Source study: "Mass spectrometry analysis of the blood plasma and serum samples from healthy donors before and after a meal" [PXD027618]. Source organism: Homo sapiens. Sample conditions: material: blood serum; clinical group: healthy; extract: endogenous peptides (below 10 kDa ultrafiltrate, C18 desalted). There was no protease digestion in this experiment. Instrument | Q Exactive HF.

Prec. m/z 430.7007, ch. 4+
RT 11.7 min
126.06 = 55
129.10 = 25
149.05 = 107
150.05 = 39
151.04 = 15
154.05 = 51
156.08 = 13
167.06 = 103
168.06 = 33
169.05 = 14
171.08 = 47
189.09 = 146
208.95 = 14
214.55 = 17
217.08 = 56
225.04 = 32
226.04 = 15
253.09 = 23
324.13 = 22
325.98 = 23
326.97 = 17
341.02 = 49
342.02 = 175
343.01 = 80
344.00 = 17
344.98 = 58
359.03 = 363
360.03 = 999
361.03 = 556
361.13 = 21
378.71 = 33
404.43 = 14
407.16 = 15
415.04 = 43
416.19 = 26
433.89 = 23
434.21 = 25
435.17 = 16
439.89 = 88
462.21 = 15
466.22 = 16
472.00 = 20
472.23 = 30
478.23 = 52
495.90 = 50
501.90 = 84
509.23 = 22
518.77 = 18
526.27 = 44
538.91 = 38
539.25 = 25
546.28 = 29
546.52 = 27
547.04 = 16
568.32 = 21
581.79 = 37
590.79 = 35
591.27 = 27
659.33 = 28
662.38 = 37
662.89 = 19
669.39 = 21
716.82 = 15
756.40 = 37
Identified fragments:
m/z 568.32: y5
m/z 669.39: y6
m/z 756.40: y7
m/z 378.71: y7++
m/z 526.27: y10++
m/z 590.79: y11++
m/z 659.33: y12++
m/z 439.89: y12+++
m/z 478.23: y13+++
m/z 501.90: y14+++
m/z 217.08: b2
m/z 581.79: y11-H2O++
m/z 189.09: a2
Top candidate: SEADHEGTHSTKRGHA [99%]
Mods: none | Chemical formula: C68H106N26O27 | Theoretical neutral mass: 1718.7721 Da | Precursor mass error: +0.9 ppm | Matched intensity: 16% | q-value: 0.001